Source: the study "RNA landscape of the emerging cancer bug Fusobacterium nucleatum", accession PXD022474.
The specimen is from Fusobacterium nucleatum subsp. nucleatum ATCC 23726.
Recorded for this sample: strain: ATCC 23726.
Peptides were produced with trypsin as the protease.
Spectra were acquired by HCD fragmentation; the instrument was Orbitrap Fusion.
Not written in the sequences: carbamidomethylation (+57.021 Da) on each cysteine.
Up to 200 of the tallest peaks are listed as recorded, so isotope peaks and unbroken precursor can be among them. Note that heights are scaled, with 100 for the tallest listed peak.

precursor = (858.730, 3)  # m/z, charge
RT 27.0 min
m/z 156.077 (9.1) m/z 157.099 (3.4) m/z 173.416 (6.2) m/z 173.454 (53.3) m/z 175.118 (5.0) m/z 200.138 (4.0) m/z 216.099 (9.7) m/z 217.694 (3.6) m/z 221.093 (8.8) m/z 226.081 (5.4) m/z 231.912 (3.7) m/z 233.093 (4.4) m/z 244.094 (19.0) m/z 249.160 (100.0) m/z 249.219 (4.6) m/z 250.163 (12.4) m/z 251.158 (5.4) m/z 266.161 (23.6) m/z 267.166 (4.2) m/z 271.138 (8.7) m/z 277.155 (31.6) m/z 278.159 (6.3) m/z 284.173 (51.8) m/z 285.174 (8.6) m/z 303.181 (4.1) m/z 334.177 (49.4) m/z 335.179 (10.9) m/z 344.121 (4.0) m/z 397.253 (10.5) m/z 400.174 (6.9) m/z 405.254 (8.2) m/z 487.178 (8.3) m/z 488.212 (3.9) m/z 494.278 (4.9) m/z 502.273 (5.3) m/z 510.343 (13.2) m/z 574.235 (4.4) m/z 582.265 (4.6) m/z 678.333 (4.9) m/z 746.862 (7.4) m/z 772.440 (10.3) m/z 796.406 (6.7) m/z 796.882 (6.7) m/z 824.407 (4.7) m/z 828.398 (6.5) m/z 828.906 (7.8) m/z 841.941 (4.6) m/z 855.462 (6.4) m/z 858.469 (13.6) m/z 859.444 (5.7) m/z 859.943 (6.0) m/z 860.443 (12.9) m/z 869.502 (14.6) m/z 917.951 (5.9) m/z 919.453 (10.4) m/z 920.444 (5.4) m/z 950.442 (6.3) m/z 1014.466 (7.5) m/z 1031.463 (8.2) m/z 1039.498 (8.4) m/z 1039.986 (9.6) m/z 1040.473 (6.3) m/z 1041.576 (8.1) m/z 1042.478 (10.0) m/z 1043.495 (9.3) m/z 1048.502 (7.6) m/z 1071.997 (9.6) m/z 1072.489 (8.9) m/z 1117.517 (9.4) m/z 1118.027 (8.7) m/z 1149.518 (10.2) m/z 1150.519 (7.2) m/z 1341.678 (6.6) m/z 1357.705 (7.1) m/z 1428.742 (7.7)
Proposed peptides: {"LYGVNENEYSNDKEM[Oxidation]FDLIHK": "near certain, 99%"}
Mods: oxidation on M15
Calculated mass: 2573.1744 Da
Backbone bonds with an ion: 11 of 20
Protein: Fructose-bisphosphate aldolase class 1 (fda, Q8RGH3)
Measured neutral mass: 2573.168 Da
Residues the ladder does not order: L1-Y2, V4-N5, E6-E8, S10-K13, F16-D17, H20-K21
Marked peaks: 157.099 (internal GV), 216.099 (internal NE-CO), 221.093 (internal YG), 226.081 (internal NE-H2O), 244.094 (internal NE), 249.160 (a2), 250.163 (a2 iso1), 266.161 (y2-H2O), 267.166 (y2-H2O iso1), 277.155 (b2), 278.159 (b2 iso1), 284.173 (y2), 285.174 (y2 iso1), 334.177 (b3), 335.179 (b3 iso1), 397.253 (y3), 487.178 (internal NENE), 510.343 (y4), 746.862 (y12²⁺), 772.440 (y6), 828.398 (y13²⁺), 828.906 (y13²⁺ iso1), 919.453 (y7), 1014.466 (y16²⁺), 1048.502 (y8), 1149.518 (y19²⁺), 1341.678 (y11-CH4SO)